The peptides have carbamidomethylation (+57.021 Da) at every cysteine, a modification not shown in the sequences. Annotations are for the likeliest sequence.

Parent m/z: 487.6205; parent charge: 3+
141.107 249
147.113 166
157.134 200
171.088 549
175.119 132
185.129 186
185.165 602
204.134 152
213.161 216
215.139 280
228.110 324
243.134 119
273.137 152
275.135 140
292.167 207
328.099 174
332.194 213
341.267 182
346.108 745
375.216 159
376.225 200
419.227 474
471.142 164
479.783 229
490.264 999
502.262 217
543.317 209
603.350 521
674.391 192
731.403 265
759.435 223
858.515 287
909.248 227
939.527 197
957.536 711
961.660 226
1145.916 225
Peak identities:
ion	m/z
y1 +K	147.11
y2 +G	204.13
y4 +GA	332.19
y5 +S	419.23
y6 +A	490.26
y7 +I	603.35
y11	957.54
y12^2 +K	543.32
y14^2 +VY	674.39
b2 +LV	213.16
b3 +Y	376.23
b7	759.44
b8 +V	858.52
y11-H2O	939.53
a2	185.17
internal-IA-CO	157.13
internal-IA	185.13
internal-YK	292.17
Match: LVYKPASVIASGAGK (almost certain)
Elemental formula: C67H113N17O19
Share of listed intensity explained: 56%
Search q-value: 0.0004
Order taken from the database: P5-S7, G12-A13

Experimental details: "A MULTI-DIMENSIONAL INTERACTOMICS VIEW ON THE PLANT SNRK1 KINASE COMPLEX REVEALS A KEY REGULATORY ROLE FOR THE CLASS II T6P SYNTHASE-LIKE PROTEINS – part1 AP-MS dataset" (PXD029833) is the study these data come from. Sample: Arabidopsis thaliana. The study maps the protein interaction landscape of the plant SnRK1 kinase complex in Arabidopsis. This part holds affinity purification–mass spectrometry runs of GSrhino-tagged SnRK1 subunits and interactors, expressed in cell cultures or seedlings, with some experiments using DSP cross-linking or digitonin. Proteins were digested with trypsin.